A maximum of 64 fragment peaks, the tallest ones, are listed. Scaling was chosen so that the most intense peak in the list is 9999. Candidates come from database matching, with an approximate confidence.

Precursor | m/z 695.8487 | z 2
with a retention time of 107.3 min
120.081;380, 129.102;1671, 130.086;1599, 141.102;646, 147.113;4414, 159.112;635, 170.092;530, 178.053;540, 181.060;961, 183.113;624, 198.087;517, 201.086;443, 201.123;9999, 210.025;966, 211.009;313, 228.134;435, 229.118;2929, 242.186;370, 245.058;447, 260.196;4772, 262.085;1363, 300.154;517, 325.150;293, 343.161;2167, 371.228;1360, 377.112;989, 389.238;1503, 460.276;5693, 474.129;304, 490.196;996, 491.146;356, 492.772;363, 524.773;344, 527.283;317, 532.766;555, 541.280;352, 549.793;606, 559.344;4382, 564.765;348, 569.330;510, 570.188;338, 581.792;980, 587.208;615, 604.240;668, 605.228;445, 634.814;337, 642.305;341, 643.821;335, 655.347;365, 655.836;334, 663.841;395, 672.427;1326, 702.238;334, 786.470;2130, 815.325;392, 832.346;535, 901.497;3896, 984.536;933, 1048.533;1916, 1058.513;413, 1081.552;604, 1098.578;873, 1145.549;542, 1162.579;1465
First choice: VENM(+15.99)ENVLGELK (75%)
Precursor neutral mass: 1389.683 Da
Peaks accounted for: 147.113 y1 +K; 260.196 y2 +L; 389.238 y3 +E; 559.344 y5 +LG; 901.497 y8 +ENV; 1048.533 y9 +M(+15.99); 524.773 y9^2; 1162.579 y10 +N; 581.792 y10^2; 229.118 b2 +VE; 343.161 b3 +N; 490.196 b4 +M(+15.99); 832.346 b7 +ENV; 129.102 y1-H2O; 130.086 y1-NH3; 242.186 y2-H2O; 371.228 y3-H2O; 984.536 y9-CH4SO; 492.772 y9-CH4SO^2; 1098.578 y10-CH4SO; 1145.549 y10-NH3; 549.793 y10-CH4SO^2; 325.150 b3-H2O; 815.325 b7-NH3; 201.123 a2; 262.085 int. NM(+15.99); 300.154 int. LGE

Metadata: Organisms in this study: Homo sapiens and Mus musculus. The proteins were cleaved with trypsin. Instrument | Q Exactive.